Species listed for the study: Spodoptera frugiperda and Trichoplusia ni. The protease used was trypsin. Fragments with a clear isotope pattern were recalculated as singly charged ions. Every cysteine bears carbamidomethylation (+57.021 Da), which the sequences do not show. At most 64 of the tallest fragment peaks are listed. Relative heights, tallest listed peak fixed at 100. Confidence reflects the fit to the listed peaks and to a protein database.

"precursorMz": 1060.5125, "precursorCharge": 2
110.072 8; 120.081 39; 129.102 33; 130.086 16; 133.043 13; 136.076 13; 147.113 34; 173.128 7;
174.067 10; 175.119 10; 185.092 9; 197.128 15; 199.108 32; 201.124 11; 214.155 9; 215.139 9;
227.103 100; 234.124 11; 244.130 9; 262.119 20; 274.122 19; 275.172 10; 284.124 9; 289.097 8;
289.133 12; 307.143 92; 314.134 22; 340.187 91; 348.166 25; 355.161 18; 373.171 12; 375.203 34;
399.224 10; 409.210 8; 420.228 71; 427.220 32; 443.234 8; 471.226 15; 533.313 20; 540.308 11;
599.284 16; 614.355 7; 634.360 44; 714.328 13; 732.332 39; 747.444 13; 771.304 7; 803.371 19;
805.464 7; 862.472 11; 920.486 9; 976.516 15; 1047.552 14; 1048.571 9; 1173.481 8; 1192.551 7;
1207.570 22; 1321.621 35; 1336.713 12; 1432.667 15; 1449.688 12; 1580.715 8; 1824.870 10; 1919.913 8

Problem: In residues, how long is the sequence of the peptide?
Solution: Its length is 18 residues.

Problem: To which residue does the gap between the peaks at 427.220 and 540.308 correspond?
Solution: The spacing of 113.088 matches leucine or isoleucine (L/I), whose residue mass is 113.084.

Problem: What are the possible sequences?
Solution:
1. LSPELMQNCANDITILCK (prob. 99%)

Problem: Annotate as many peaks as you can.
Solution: 129.102 [y1-H2O], 130.086 [y1-NH3], 133.043 [imm C(cam)], 147.113 [y1], 173.128 [a2], 201.124 [b2], 289.133 [y2-H2O], 307.143 [y2], 314.134 [internal SPE], 340.187 [internal PEL], 399.224 [a4], 409.210 [b4-H2O], 420.228 [y3], 427.220 [b4], 471.226 [internal PELM], 533.313 [y4], 540.308 [b5], 599.284 [internal PELMQ], 634.360 [y5], 747.444 [y6], 862.472 [y7], 976.516 [y8], 1047.552 [y9], 1048.571 [y9 isotope], 1321.621 [y11], 1432.667 [y12-NH3], 1449.688 [y12], 1580.715 [y13], 1919.913 [y16]

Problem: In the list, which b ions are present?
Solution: b2, b4 and b5.